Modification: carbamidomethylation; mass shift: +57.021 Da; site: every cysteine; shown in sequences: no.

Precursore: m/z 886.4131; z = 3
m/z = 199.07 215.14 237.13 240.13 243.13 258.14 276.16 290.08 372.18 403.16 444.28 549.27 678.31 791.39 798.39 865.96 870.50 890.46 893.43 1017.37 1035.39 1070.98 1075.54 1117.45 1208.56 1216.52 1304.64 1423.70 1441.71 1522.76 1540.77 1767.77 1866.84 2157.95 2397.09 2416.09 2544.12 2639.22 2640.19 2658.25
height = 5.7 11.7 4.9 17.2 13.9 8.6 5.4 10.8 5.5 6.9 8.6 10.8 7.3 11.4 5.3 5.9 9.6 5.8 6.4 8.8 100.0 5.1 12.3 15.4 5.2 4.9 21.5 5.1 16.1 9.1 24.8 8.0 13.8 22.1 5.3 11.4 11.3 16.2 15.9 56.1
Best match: IEEKEEDEDVHTQNAVIECLEK
Est. probability: 99%
Mods: only the fixed ones; Elemental formula: C110H177N29O45S; Precursor error: +0.0 ppm; Share of listed intensity explained: 50%; Backbone bonds with an ion: 13 of 21; From protein: Golgi apparatus protein 1 (NEMVEDRAFT_v1g81294, A7RHA9); Location: 145-166; Organism: Nematostella vectensis; Precursor neutral mass: 2656.217 Da; Residues whose order the peaks leave open: E5-D9, T12-Q13, N14-A15, C19-L20, E21-K22
Ion assignments: y2 (276.16) | y4 (549.27) | y5 (678.31) | y6 (791.39) | y7 (890.46) | y9 (1075.54) | y11 (1304.64) | y12 (1441.71) | y13 (1540.77) | y18 (2157.95) | y21 (2544.12) | b2 (243.13) | b3 (372.18) | b9 (1117.45) | b10 (1216.52) | b15 (1767.77) | b16 (1866.84) | y2-H2O (258.14) | y12-H2O (1423.70) | y13-H2O (1522.76) | y18-NH3(2+) (1070.98) | y20-H2O (2397.09) | a2 (215.14) | int VH (237.13) | int EC (290.08) | int IEC (403.16)

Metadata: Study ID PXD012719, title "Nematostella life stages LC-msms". The biological material was derived from Nematostella vectensis. Enzymatic digestion was performed using trypsin. The instrument was Q Exactive. Multiply charged fragments may be listed at their singly charged m/z, since the data were charge-deconvoluted.